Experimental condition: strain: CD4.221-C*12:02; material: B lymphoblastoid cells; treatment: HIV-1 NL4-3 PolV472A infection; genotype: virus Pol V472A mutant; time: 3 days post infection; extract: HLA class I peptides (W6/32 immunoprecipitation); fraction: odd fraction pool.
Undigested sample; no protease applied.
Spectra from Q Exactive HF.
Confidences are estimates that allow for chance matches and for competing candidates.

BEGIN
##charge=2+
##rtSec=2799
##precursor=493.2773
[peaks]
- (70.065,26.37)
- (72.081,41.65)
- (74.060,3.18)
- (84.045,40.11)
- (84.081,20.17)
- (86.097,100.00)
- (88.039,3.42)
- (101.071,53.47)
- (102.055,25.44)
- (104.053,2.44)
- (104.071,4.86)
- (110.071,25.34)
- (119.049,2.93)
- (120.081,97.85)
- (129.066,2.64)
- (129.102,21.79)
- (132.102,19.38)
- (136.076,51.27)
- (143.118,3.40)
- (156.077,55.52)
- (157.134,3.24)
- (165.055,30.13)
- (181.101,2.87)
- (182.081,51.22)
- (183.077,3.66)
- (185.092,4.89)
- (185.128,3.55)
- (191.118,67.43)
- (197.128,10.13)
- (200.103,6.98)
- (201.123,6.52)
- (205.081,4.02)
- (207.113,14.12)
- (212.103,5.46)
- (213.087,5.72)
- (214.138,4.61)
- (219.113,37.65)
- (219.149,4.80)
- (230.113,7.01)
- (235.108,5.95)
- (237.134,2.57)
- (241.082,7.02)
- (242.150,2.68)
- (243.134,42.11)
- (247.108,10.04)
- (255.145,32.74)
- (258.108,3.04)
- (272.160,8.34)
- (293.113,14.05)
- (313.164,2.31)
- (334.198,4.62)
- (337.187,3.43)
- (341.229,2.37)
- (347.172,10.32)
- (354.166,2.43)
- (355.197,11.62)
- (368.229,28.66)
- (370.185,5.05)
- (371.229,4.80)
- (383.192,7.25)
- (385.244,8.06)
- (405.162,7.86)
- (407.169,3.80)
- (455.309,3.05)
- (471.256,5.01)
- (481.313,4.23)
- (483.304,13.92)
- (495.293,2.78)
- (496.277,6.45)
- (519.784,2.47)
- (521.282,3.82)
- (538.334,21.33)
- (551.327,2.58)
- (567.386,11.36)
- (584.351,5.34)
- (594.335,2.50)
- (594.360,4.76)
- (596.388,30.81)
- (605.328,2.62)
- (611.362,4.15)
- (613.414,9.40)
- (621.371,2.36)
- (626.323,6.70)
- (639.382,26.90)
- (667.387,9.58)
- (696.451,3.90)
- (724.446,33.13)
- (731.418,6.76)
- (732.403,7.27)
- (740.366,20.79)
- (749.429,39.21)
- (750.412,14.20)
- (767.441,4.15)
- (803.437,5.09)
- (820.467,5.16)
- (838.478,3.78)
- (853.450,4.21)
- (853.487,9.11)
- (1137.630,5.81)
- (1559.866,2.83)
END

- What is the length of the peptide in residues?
  Residue count: 9.

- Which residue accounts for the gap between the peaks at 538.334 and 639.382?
  The match is threonine (T): gap 101.048, residue mass 101.048.

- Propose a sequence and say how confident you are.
  FAQTGIIVH
Confidence in the match: near certain
Lower-ranked matches: none found

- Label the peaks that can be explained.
  86.097 -> imm. L/I, 120.081 -> imm. F, 191.118 -> a2, 156.077 -> y1, 101.071 -> imm. Q, 72.081 -> imm. V, 84.045 -> imm. Q-NH3, 749.429 -> y7-H2O, 219.113 -> b2, 255.145 -> y2, 368.229 -> y3, 639.382 -> y6, 110.071 -> imm. H, 538.334 -> y5, 750.412 -> y7-NH3, 347.172 -> b3, 272.160 -> internal TGI, 385.244 -> internal TGII, 230.113 -> internal QT, 200.103 -> internal AQ, 212.103 -> internal QT-H2O, 820.467 -> y8-H2O, 481.313 -> y4, 767.441 -> y7, 838.478 -> y8, 74.060 -> imm. T, 237.134 -> y2-H2O, 621.371 -> y6-H2O

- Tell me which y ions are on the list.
  y1, y2, y3, y4, y5, y6, y7 and y8.

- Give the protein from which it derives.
  Mitochondrial protein C2orf69 (C2orf69, Q8N8R5, Homo sapiens), residues 320 to 328.

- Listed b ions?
  b2 and b3.

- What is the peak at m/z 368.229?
  m/z 368.229 is identified as y3, representing the last 3 residues (IVH), charge 1+.